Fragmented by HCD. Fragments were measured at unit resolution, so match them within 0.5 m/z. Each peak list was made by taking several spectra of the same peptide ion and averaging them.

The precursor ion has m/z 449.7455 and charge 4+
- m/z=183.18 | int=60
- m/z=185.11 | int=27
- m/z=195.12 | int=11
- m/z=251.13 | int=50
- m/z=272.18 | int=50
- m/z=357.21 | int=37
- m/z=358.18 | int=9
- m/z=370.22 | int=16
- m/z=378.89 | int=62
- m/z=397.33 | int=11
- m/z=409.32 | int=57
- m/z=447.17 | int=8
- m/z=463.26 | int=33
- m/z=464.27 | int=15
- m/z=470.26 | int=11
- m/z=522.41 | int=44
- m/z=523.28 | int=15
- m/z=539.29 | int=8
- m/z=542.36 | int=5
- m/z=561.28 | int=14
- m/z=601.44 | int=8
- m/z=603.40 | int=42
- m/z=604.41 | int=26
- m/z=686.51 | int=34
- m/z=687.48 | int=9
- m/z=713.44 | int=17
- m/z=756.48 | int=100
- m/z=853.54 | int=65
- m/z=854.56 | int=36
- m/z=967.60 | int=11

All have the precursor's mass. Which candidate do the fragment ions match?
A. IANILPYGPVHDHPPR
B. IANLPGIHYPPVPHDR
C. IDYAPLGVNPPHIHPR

C: IDYAPLGVNPPHIHPR.

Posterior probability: 0.99
Peak labels: 756.48 [y6], 853.54 [y7], 378.89 [y6^2], 409.32 [y3], 272.18 [y2], 522.41 [y4], 854.56 [y7+i], 463.26 [b4], 713.44 [b7-NH3], 523.28 [y4+i], 967.60 [y8], 542.36 [b5-H2O]